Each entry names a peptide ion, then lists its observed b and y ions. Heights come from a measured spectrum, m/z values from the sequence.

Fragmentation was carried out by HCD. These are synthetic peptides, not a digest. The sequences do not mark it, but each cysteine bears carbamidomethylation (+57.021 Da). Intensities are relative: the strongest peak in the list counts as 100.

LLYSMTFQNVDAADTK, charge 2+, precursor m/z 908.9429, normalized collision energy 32
(147.113,28) = y1
(227.175,100) = b2
(248.160,43) = y2
(363.187,41) = y3
(390.239,17) = b3
(434.225,19) = y4
(477.271,10) = b4
(481.233,10) = y9^2
(505.262,42) = y5
(605.291,9) = y11^2
(620.289,50) = y6
(719.357,12) = y7
(795.859,5) = y14^2
(833.400,25) = y8
(852.401,4) = y15^2
(961.458,29) = y9
(984.486,6) = b8
(1108.527,45) = y10
(1197.597,6) = b10
(1209.575,59) = y11
(1312.624,16) = b11
(1340.615,20) = y12
(1427.647,15) = y13
(1590.710,11) = y14
(1703.795,1) = y15

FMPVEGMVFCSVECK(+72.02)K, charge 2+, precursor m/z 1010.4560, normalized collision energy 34
(147.113,100) = y1
(279.116,53) = b2
(347.229,67) = y2

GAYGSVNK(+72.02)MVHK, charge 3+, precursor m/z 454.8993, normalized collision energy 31
(129.066,71) = b2
(147.113,66) = y1
(284.172,56) = y2
(292.129,5) = b3
(357.702,4) = y5^2
(383.240,33) = y3
(414.723,17) = y6^2
(425.209,4) = b8^2
(464.258,16) = y7^2
(507.774,27) = y8^2
(514.281,41) = y4
(536.284,100) = y9^2
(540.263,9) = b10^2
(617.816,52) = y10^2
(653.335,1) = y11^2
(714.397,27) = y5
(828.440,55) = y6
(927.508,9) = y7
(1014.540,5) = y8
(1071.562,11) = y9

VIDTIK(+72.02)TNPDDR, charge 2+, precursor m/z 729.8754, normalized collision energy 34
(175.119,32) = y1
(213.160,27) = b2
(290.146,39) = y2
(328.187,16) = b3
(405.173,3) = y3
(429.234,23) = b4
(459.220,3) = y7^2
(502.226,26) = y4
(515.762,1) = y8^2
(542.318,1) = b5
(616.269,24) = y5
(717.316,70) = y6
(917.432,100) = y7
(1030.516,27) = y8
(1131.564,29) = y9
(1246.591,75) = y10
(1359.675,3) = y11

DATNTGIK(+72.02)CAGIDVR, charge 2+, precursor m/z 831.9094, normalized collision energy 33
(175.119,26) = y1
(187.071,14) = b2
(274.187,100) = y2
(288.119,11) = b3
(389.214,17) = y3
(402.162,3) = b4
(502.298,4) = y4
(503.210,4) = b5
(559.320,19) = y5
(560.231,3) = b6
(630.357,22) = y6
(1160.609,13) = y10

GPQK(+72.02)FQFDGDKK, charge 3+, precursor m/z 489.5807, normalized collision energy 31
(147.113,100) = y1
(155.081,43) = b2
(224.132,6) = y4^2
(275.208,24) = y2
(281.645,4) = y5^2
(283.140,23) = b3
(315.666,7) = b5^2
(355.179,15) = y6^2
(419.209,7) = y7^2
(447.256,25) = y4
(453.229,4) = b7^2
(483.256,61) = b4
(562.283,46) = y5
(592.801,15) = y9^2
(596.767,5) = b10^2
(630.325,50) = b5
(709.352,36) = y6
(758.383,22) = b6
(837.410,8) = y7
(984.479,1) = y8
(1020.479,4) = b8

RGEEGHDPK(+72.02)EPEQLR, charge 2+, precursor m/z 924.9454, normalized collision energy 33
(175.119,10) = y1
(214.130,1) = b2
(288.203,1) = y2
(343.172,3) = b3
(391.165,1) = b7^2
(416.262,7) = y3
(472.215,7) = b4
(529.237,2) = b5
(534.788,1) = y8^2
(539.749,1) = b9^2
(545.304,1) = y4
(604.271,2) = b10^2
(642.357,20) = y5
(652.797,1) = b11^2
(660.831,1) = y10^2
(666.295,4) = b6
(689.341,1) = y11^2
(717.318,1) = b12^2
(753.863,1) = y12^2
(771.400,1) = y6
(781.322,100) = b7
(818.384,1) = y13^2
(837.890,1) = b14^2
(846.895,1) = y14^2
(878.375,1) = b8
(971.516,1) = y7
(1068.568,94) = y8
(1078.491,2) = b9
(1183.595,2) = y9
(1207.534,11) = b10
(1304.587,1) = b11
(1320.654,1) = y10
(1377.676,3) = y11
(1433.629,2) = b12
(1506.718,1) = y12
(1561.688,1) = b13
(1635.761,1) = y13
(1674.772,1) = b14
(1692.782,1) = y14

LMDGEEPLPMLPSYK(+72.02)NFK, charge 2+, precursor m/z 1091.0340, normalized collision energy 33
(147.113,13) = y1
(294.181,4) = y2
(360.159,6) = b3
(408.224,10) = y3
(546.223,4) = b5
(600.310,4) = y9^2
(608.340,14) = y4
(675.265,9) = b6
(771.404,11) = y5
(772.318,8) = b7
(818.426,4) = y13^2
(858.436,4) = y6
(955.488,100) = y7
(1068.572,20) = y8
(1199.613,9) = y9
(1296.666,70) = y10
(1506.802,30) = y12

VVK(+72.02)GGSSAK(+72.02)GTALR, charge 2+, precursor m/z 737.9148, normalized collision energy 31
(175.119,13) = y1
(199.144,17) = b2
(288.203,6) = y2
(359.240,10) = y3
(399.260,23) = b3
(456.282,3) = b4
(460.288,3) = y4
(513.303,1) = b5
(517.309,28) = y5
(594.317,1) = b12^2
(600.335,1) = b6
(638.846,43) = y12^2
(688.381,3) = y13^2
(717.425,16) = y6
(758.404,1) = b8
(788.462,14) = y7
(875.495,15) = y8
(958.520,1) = b9
(962.527,11) = y9
(1019.548,18) = y10
(1076.569,100) = y11
(1276.686,34) = y12